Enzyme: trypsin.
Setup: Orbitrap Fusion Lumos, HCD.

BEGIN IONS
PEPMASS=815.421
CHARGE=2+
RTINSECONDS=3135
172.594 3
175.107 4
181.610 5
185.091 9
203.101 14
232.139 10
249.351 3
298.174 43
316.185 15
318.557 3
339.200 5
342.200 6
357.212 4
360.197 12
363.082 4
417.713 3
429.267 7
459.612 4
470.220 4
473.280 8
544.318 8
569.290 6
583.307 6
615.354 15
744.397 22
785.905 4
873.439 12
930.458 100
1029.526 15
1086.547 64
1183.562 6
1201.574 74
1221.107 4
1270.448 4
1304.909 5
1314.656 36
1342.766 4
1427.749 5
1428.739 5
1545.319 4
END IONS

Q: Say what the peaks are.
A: y2 232.14, y3 360.20, y4 473.28, y5 544.32, y6 615.35, y7 744.40, y8 873.44, y9 930.46, y10 1029.53, y11 1086.55, y12 1201.57, y13 1314.66, y14 1427.75, b2 203.10, b3 316.19, b4 429.27, y12-H2O 1183.56, b2-H2O 185.09, b3-H2O 298.17, b6-H2O 583.31, a2 175.11, IID internal 342.20

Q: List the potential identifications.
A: TTIIDGVGEEAAIQGR
Reliability: secure